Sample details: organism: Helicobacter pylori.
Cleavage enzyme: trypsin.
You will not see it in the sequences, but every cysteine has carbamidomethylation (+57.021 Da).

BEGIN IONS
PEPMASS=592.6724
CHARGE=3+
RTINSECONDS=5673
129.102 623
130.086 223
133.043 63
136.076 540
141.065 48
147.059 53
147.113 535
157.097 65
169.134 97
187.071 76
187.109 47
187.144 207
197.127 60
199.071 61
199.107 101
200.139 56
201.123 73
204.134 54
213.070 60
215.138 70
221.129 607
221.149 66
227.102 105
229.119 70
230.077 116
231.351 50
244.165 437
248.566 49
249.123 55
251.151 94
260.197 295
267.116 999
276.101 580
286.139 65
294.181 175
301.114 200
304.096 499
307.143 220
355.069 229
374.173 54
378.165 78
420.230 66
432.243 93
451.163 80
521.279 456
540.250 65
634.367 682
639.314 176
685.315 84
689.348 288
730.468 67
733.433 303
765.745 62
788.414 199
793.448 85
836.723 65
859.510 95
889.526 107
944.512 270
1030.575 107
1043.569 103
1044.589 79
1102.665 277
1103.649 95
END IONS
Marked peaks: {"y1 +K": 147.11, "y2 +I": 260.20, "y4 +GD": 432.24, "y6 +EQ": 689.35, "y7 +V": 788.41, "y9 +GV": 944.51, "y10 +V": 1043.57, "b2 +IH": 251.15, "b5 +GVN": 521.28, "b6 +L": 634.37, "b7 +V": 733.43, "b9 +VG": 889.53, "y1-18": 129.10, "y1-17": 130.09, "int GDI": 286.14, "int QGD": 301.11}
Top hit: IHGVNLVVGVVEQGDIK
Match probability: 0.99
Theoretical neutral mass: 1774.9941 Da; Precursor error: +0.7 ppm; Explained intensity: 38%; Bonds covered: 11 of 16; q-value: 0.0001; Protein's organism: Helicobacter pylori; Residues the ladder does not order: I1-H2, G3-N5, E12-Q13, G14-D15